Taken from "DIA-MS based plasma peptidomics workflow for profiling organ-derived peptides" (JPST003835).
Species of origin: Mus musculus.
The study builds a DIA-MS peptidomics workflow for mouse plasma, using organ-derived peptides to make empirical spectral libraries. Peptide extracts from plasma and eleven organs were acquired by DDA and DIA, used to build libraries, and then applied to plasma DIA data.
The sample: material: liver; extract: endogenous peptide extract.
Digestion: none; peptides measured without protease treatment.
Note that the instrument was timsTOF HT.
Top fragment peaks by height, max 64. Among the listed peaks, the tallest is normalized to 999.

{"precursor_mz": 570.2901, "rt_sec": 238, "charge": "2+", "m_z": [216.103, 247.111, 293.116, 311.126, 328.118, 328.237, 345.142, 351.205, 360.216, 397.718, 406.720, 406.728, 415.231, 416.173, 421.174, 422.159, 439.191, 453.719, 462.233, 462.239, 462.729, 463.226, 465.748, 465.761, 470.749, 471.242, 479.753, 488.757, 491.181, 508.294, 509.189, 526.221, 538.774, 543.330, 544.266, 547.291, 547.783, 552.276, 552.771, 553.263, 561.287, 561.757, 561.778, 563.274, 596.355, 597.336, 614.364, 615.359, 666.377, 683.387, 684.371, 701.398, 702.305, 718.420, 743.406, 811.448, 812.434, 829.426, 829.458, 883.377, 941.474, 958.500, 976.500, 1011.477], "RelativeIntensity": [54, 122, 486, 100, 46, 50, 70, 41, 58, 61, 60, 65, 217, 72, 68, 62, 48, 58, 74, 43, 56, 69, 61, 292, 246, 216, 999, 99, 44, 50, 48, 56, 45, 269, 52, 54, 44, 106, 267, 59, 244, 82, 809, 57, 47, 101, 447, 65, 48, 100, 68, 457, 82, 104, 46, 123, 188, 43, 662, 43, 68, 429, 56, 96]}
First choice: KKASQASQEY [99%]
Elemental formula: C48H78N14O18
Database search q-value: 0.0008
Order not fixed by the main ion series: S4-Q5
Assignments: 293.116 y2-H2O, 311.126 y2, 328.237 b3, 345.142 internal-SQE, 351.205 b7++, 406.720 b8-NH3++, 415.231 b8++, 421.174 y3-H2O, 422.159 y3-NH3, 439.191 y3, 470.749 b9-H2O++, 471.242 b9-NH3++, 479.753 b9++, 509.189 y4-NH3, 526.221 y4, 543.330 b5, 561.287 p-H2O++, 561.778 p-NH3++, 596.355 b6-H2O, 597.336 b6-NH3, 614.364 b6, 683.387 b7-H2O, 684.371 b7-NH3, 701.398 b7, 811.448 b8-H2O, 812.434 b8-NH3, 829.458 b8, 883.377 y8, 941.474 b9-NH3, 958.500 b9, 1011.477 y9